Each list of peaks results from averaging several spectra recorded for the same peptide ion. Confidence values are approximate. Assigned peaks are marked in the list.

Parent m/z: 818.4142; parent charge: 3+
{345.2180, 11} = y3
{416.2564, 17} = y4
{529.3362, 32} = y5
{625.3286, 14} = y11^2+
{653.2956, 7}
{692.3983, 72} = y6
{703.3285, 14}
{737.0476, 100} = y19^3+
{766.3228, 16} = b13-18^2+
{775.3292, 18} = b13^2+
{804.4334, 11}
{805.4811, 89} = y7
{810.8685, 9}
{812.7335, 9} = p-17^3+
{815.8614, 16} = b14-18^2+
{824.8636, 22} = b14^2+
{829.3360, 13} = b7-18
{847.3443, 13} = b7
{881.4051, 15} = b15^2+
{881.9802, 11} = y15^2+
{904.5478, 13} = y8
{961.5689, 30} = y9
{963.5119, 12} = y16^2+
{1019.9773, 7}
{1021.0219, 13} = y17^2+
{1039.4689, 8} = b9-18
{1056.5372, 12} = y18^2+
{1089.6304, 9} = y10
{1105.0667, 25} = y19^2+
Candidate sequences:
1) EDPADYRPLFC(cam)QGVLYLALGR	near certain, 99%
Calculated monoisotopic mass: 2452.2209 Da
Explained intensity: 92%
Bonds covered: 15 of 20
Residues whose order the peaks leave open: E1-D2, P8-F10, L19-R21

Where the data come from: The sample was obtained from Zea mays. Fragmentation type: CID.